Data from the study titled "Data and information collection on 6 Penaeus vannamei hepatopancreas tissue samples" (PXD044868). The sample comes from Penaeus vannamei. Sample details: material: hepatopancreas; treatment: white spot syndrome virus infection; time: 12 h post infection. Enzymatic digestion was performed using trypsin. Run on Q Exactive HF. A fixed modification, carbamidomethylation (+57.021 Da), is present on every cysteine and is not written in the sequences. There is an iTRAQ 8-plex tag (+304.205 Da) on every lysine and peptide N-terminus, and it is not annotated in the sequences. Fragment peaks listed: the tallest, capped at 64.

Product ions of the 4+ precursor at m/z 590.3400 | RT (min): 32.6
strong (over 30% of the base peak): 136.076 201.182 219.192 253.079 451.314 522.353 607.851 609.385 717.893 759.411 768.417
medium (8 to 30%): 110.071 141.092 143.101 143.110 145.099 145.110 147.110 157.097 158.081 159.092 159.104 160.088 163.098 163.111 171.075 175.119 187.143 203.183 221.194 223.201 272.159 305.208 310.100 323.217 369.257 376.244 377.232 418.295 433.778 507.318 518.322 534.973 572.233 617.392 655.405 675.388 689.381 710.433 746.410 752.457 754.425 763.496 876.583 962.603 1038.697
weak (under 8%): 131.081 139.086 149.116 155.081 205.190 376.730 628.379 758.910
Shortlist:
  KEFSNYGTITSAK (99%)
Modifications: only the fixed ones | Formula: C85[13C]21H172N25[15N]3O31 | Mass error: -2.1 ppm | Intensity explained: 40% | Cleavages seen: 11 of 12 | Measured neutral mass: 2357.331 Da
Fragment assignments:
451.314 y1
522.353 y2
609.385 y3
710.433 y4
369.257 b1 2+
433.778 b2 2+
507.318 b3 2+
607.851 b5 2+
689.381 b6 2+
717.893 b7 2+
768.417 b8 2+
759.411 b8-H2O 2+
272.159 int. GTI
136.076 imm. Y